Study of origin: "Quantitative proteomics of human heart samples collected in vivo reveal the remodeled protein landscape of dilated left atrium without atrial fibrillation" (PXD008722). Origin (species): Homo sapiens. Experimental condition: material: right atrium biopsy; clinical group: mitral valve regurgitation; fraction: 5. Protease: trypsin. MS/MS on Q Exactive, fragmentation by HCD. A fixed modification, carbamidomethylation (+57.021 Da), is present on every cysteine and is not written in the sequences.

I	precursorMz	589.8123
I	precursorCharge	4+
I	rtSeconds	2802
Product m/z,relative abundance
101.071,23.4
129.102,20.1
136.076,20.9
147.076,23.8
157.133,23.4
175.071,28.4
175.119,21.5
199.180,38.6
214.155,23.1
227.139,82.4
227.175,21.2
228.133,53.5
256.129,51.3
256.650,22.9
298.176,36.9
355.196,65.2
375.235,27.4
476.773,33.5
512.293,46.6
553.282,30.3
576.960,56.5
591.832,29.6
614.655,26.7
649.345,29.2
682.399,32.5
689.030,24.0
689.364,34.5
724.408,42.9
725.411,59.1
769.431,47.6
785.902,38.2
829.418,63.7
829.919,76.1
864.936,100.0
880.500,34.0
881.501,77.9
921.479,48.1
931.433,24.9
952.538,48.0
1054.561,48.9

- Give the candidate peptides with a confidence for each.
  #1 SSVQLLASCIDKGDLSGLHSLR - 99%

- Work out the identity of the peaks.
  Q immonium (101.071), a2 (147.076), b2 (175.071), y1 (175.119), int. LL-CO (199.180), int. LL (227.175), int. VQ (228.133), b3-H2O (256.129), y4++ (256.650), y3 (375.235), y4 (512.293), y15+++ (553.282), y16+++ (576.960), y11++ (591.832), y17+++ (614.655), y12++ (649.345), y6 (682.399), y7 (769.431), y14++ (785.902), y15++ (829.418), y15++ isotope (829.919), y16++ (864.936), y17++ (921.479), y10 (1054.561)